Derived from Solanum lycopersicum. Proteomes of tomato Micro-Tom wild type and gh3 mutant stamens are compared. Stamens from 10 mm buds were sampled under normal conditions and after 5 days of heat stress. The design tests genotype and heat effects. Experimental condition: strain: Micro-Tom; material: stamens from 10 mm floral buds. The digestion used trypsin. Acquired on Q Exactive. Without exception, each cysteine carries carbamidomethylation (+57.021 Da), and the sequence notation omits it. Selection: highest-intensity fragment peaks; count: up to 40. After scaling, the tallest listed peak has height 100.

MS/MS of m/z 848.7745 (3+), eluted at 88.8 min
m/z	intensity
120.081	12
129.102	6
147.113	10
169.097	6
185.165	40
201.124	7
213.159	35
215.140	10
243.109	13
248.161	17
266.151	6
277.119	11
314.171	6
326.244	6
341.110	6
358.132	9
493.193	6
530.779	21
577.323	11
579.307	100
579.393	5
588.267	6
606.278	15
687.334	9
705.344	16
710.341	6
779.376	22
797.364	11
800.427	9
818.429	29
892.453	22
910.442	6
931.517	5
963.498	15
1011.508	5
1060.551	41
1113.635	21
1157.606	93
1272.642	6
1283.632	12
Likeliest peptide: VILSEFEIVNQDPPALSDESITK [99%]
Calculated monoisotopic mass: 2543.3007 Da
Matched intensity: 79%
Source protein: Ureidoglycolate hydrolase (LOC101246378, A0A3Q7I6V9)
Location: 388-410
Precursor neutral mass: 2543.302 Da
Residues the ladder does not order: V1-I2, S4-E7, V9-Q11, S17-D18, E19-I21
Matched peaks:
y11^2	579.307
y11	1157.606
y10	1060.551
a2	185.165
b2	213.159
b7	818.429
y8	892.453
y7	779.376
y10^2	530.779
y2	248.161
y9	963.498
internal-NQ	243.109
immonium F	120.081
y5	577.323
internal-EF	277.119
y1	147.113
internal-IT	215.140
internal-LS	201.124
y12	1272.642
internal-SEFE	493.193
y1-18	129.102
internal-PA	169.097
internal-PPA	266.151
b3	326.244
b8	931.517